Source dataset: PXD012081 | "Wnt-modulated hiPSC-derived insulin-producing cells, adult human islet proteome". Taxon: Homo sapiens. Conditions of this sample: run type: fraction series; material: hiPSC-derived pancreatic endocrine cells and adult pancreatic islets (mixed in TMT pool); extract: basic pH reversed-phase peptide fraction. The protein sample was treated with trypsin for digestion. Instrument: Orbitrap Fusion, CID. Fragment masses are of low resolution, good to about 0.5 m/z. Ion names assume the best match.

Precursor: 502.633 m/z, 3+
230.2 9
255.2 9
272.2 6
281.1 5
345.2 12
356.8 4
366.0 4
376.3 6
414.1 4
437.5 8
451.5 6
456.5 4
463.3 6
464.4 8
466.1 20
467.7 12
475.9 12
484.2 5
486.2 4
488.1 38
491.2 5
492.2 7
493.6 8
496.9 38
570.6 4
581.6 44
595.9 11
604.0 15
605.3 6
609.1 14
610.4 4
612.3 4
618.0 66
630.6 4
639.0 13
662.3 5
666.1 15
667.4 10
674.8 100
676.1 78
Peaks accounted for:
272.2 y2
366.0 y4 2+
451.5 y6 2+
581.6 y8 2+
345.2 b1
492.2 b2
605.3 b3
662.3 b4
618.0 b7 2+
255.2 y2-NH3
609.1 b7-H2O 2+
496.9 prec-H2O 3+
Proposed peptide: [TMT6plex]-DFLGNTK[TMT6plex]PR
Assignment confidence: confident, 99%
Competing matches: nothing close
Chemical formula: C62[13C]8H114N16[15N]2O18
Calculated monoisotopic mass: 1504.8768 Da
Intensity explained: 34%
Organism: Homo sapiens
Neutral mass: 1504.877 Da
Order not shown by the fragments: T6-K7, P8-R9